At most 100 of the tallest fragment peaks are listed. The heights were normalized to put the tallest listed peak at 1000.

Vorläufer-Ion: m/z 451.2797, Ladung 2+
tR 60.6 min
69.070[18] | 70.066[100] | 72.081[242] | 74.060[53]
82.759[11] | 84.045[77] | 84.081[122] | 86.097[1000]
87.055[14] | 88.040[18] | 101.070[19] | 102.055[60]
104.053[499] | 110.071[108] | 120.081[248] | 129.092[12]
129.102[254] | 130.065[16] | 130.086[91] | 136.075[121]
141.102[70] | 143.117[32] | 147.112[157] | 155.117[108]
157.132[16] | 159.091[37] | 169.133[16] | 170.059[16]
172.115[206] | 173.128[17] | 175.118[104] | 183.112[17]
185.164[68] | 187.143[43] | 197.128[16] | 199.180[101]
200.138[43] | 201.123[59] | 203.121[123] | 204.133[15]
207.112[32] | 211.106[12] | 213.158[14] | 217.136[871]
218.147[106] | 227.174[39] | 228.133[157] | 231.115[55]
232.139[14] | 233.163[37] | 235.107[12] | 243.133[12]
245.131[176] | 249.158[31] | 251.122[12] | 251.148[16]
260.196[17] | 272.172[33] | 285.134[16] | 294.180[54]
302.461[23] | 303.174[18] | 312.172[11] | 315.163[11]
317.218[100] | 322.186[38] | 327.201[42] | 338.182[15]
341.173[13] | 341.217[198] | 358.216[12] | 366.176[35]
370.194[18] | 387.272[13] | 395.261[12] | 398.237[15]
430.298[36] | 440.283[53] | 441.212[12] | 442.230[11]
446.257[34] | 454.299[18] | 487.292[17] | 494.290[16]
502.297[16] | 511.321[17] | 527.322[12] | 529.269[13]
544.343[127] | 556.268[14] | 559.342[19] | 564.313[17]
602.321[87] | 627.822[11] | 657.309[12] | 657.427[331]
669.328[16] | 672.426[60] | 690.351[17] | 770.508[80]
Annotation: y1 = 147.112, y2 = 218.147, y3 = 317.218, y4 = 430.298, y5 = 544.343, y6 = 657.427, y7 = 770.508, b2 = 245.131, b3 = 358.216, y1-H2O = 129.102, y1-NH3 = 130.086, y2-H2O = 200.138, y2-NH3 = 201.123, y5-NH3 = 527.322, a2 = 217.136, int. IV-CO = 185.164, int. LL-CO = 199.180, int. IV = 213.158, int. LL = 227.174, int. LN = 228.133, int. NIV = 327.201, int. LLN = 341.217, int. NIVA = 398.237, int. LNIV = 440.283, int. LLNI = 454.299, imm. V = 72.081, imm. K-NH3 = 84.081, imm. L/I = 86.097, imm. N = 87.055, imm. M = 104.053
Plausible peptides: {"MLLNIVAK": "99%"}
Elemental formula: C41H76N10O10S
Monoisotopic mass: 900.5467 Da
Precursor mass error: -2.0 ppm
Bonds covered: 7 of 7
Protein's organism: Nasonia vitripennis
Order not fixed by the main ion series: none

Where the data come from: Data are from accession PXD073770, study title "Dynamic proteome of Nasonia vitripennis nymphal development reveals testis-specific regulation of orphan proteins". The sample is from Nasonia vitripennis. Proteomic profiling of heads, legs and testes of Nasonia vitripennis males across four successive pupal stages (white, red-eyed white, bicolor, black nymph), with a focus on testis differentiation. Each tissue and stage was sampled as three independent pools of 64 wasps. Proteins were proteolysed with trypsin. What were the spectra measured on? Q Exactive HF.